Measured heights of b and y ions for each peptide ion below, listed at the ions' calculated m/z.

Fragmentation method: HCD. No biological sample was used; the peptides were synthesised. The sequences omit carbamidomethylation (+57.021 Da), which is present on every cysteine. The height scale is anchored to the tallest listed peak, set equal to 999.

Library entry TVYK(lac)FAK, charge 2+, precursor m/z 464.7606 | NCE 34
- 147.113 999 = y1
- 201.123 63 = b2
- 218.150 597 = y2
- 364.187 199 = b3
- 365.218 591 = y3
- 564.303 879 = b4
- 728.398 687 = y5
- 782.408 22 = b6

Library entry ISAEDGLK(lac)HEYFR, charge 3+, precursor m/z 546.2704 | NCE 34
- 175.119 305 = y1
- 201.123 291 = b2
- 272.160 27 = b3
- 322.187 137 = y2
- 376.180 103 = y5(2+)
- 476.238 296 = y6(2+)
- 485.251 325 = y3
- 532.780 71 = y7(2+)
- 561.291 609 = y8(2+)
- 573.251 40 = b6
- 614.293 431 = y4
- 618.804 392 = y9(2+)
- 683.325 261 = y10(2+)
- 686.336 18 = b7
- 718.844 593 = y11(2+)
- 751.352 999 = y5
- 762.360 897 = y12(2+)
- 951.468 612 = y6
- 1064.552 105 = y7
- 1121.574 299 = y8
- 1236.601 309 = y9
- 1365.643 84 = y10

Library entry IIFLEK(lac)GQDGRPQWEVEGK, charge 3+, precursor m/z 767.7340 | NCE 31
- 147.113 515 = y1
- 204.134 366 = y2
- 227.175 999 = b2
- 333.177 221 = y3
- 374.187 73 = y6(2+)
- 374.244 295 = b3
- 432.245 173 = y4
- 437.258 16 = b7(2+)
- 487.328 11 = b4
- 561.288 78 = y5
- 564.793 8 = y9(2+)
- 587.311 100 = b10(2+)
- 593.304 141 = y10(2+)
- 616.370 31 = b5
- 650.818 86 = y11(2+)
- 714.847 11 = y12(2+)
- 743.358 605 = y13(2+)
- 747.367 115 = y6
- 816.487 10 = b6
- 843.416 369 = y14(2+)
- 907.937 322 = y15(2+)
- 964.479 324 = y16(2+)
- 972.479 213 = y8
- 1001.567 8 = b8
- 1038.013 877 = y17(2+)
- 1094.555 320 = y18(2+)
- 1116.594 20 = b9
- 1128.580 35 = y9
- 1185.601 87 = y10
- 1300.628 48 = y11
- 1428.687 18 = y12
- 1485.708 39 = y13

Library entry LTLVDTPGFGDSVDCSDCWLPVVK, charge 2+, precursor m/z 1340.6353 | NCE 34
- 147.113 88 = y1
- 215.139 301 = b2
- 246.181 300 = y2
- 328.223 85 = b3
- 345.250 48 = y3
- 427.292 40 = b4
- 442.302 999 = y4
- 542.318 30 = b5
- 555.386 132 = y5
- 643.366 21 = b6
- 741.466 29 = y6
- 901.496 86 = y7
- 944.509 7 = b9
- 1016.523 32 = y8
- 1019.456 32 = y18(2+)
- 1103.555 42 = y9
- 1263.586 60 = y10
- 1378.613 66 = y11
- 1477.681 19 = y12
- 1564.713 34 = y13
- 1736.762 30 = y15
- 1883.830 8 = y16
- 1940.852 14 = y17

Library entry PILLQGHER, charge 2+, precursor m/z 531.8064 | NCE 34
- 175.119 320 = y1
- 211.144 488 = b2
- 304.162 52 = y2
- 313.654 22 = y5(2+)
- 324.228 240 = b3
- 370.196 29 = y6(2+)
- 426.738 76 = y7(2+)
- 437.312 34 = b4
- 441.220 34 = y3
- 483.280 28 = y8(2+)
- 498.242 227 = y4
- 626.300 342 = y5
- 739.385 579 = y6
- 852.469 999 = y7
- 965.553 188 = y8

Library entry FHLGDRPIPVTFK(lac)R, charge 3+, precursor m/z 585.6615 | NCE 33
- 175.119 110 = y1
- 285.135 440 = b2
- 398.219 81 = b3
- 410.240 23 = y6(2+)
- 468.756 20 = b8(2+)
- 522.303 19 = y3
- 593.359 130 = y9(2+)
- 623.351 74 = y4
- 679.383 427 = y11(2+)
- 722.420 29 = y5
- 735.925 999 = y12(2+)
- 804.454 42 = y13(2+)
- 819.472 157 = y6
- 936.505 120 = b8
- 1029.609 94 = y8

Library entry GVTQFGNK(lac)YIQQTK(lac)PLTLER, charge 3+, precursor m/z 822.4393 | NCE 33
- 157.097 61 = b2
- 175.119 101 = y1
- 258.145 49 = b3
- 304.162 40 = y2
- 364.719 68 = y6(2+)
- 386.203 14 = b4
- 417.246 46 = y3
- 452.730 10 = b8(2+)
- 464.777 30 = y7(2+)
- 518.293 104 = y4
- 533.272 30 = b5
- 534.261 6 = b9(2+)
- 590.293 8 = b6
- 631.377 54 = y5
- 704.336 16 = b7
- 728.430 999 = y6
- 904.452 72 = b8
- 928.546 221 = y7
- 1029.594 293 = y8
- 1067.516 37 = b9
- 1157.652 188 = y9
- 1180.600 21 = b10
- 1285.711 142 = y10
- 1308.658 10 = b11
- 1398.795 43 = y11
- 1537.765 13 = b13
- 1561.858 17 = y12

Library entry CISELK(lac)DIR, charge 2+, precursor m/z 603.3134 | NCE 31
- 175.119 71 = y1
- 274.122 3 = b2
- 288.203 121 = y2
- 361.154 6 = b3
- 403.230 23 = y3
- 459.715 5 = b7(2+)
- 490.197 2 = b4
- 516.258 13 = b8(2+)
- 523.298 2 = y8(2+)
- 603.346 999 = y4
- 716.430 25 = y5
- 845.473 32 = y6
- 932.505 233 = y7
- 1045.589 11 = y8

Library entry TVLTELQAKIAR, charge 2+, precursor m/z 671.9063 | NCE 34
- 175.119 770 = y1
- 201.123 999 = b2
- 246.156 113 = y2
- 314.207 925 = b3
- 359.240 114 = y3
- 415.255 171 = b4
- 1029.605 504 = y9
- 1142.689 169 = y10

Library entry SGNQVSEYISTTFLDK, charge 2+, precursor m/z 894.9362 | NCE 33
- 145.061 117 = b2
- 147.113 148 = y1
- 259.104 281 = b3
- 262.140 189 = y2
- 375.224 170 = y3
- 387.162 537 = b4
- 486.231 187 = b5
- 522.292 318 = y4
- 573.263 22 = b6
- 623.340 214 = y5
- 702.305 26 = b7
- 724.388 169 = y6
- 811.420 544 = y7
- 865.369 18 = b8
- 924.504 324 = y8
- 978.453 18 = b9
- 1087.567 348 = y9
- 1216.610 179 = y10
- 1303.642 999 = y11
- 1402.710 270 = y12

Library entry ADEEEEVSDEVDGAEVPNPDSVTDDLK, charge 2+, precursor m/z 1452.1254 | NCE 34
- 147.113 736 = y1
- 187.071 381 = b2
- 260.197 999 = y2
- 1200.574 286 = y11

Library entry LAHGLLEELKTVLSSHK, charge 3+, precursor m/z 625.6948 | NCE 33
- 147.113 134 = y1
- 185.128 299 = b2
- 322.187 110 = b3
- 379.209 321 = b4
- 492.293 400 = b5
- 605.377 999 = b6
- 734.420 679 = b7
- 863.462 167 = b8
- 1141.658 113 = y10

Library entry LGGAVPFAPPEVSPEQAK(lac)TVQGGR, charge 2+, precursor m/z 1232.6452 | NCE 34
- 171.113 31 = b2
- 175.119 142 = y1
- 228.134 116 = b3
- 289.162 56 = y3
- 299.171 255 = b4
- 398.240 87 = b5
- 417.220 73 = y4
- 516.289 64 = y5
- 617.337 93 = y6
- 642.361 27 = b7
- 713.398 136 = b8
- 817.453 36 = y7
- 827.923 89 = y15(2+)
- 876.450 999 = y16(2+)
- 888.490 43 = y8
- 911.968 29 = y17(2+)
- 1016.548 103 = y9
- 1242.644 373 = y11
- 1329.676 309 = y12
- 1428.744 122 = y13
- 1557.787 57 = y14
- 1654.839 210 = y15
- 1751.892 995 = y16
- 1822.929 123 = y17

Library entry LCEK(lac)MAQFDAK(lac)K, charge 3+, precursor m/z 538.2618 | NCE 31
- 147.113 244 = y1
- 267.150 12 = y4(2+)
- 340.684 101 = y5(2+)
- 347.229 477 = y2
- 418.266 393 = y3
- 533.293 681 = y4
- 540.746 6 = b8(2+)
- 605.810 11 = y9(2+)
- 670.332 11 = y10(2+)
- 680.361 999 = y5
- 733.836 50 = b11(2+)
- 750.347 30 = y11(2+)
- 805.358 36 = b6
- 808.420 304 = y6
- 879.457 123 = y7
- 933.417 8 = b7
- 1010.498 20 = y8